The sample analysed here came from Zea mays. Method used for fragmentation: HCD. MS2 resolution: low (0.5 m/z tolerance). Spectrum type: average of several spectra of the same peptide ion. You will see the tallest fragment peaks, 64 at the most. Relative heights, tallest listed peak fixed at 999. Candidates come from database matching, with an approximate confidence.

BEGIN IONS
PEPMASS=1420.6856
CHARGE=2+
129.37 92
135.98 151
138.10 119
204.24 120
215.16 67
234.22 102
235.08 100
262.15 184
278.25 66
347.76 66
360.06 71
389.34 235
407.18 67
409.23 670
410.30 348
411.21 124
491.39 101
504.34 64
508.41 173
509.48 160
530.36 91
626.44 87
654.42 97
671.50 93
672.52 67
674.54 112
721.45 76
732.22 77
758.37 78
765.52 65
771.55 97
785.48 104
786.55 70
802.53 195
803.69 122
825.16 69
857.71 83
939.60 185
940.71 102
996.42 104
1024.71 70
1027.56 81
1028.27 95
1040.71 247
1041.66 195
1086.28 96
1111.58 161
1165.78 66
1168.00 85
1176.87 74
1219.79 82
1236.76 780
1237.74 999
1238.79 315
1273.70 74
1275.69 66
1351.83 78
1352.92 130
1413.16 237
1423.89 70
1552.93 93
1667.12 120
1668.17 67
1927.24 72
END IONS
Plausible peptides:
1. NFFVYVQNYNEADPVTHQGLDLTR 99%
Modifications: none
Intensity explained: 42%
Order not shown by the fragments: N1-F2, V6-A12, P14-V15, G19-L20, L22-R24
Fragment annotation: 234.22 is a2, 262.15 is b2, 389.34 is y3, 409.23 is b3, 491.39 is b4-17, 504.34 is y4, 508.41 is b4, 654.42 is b5-17, 671.50 is b5, 674.54 is y6, 785.48 is y7-17, 802.53 is y7, 803.69 is y7+i, 939.60 is y8, 940.71 is y8+i, 1040.71 is y9, 1041.66 is y9+i, 1219.79 is y11-17, 1236.76 is y11, 1351.83 is y12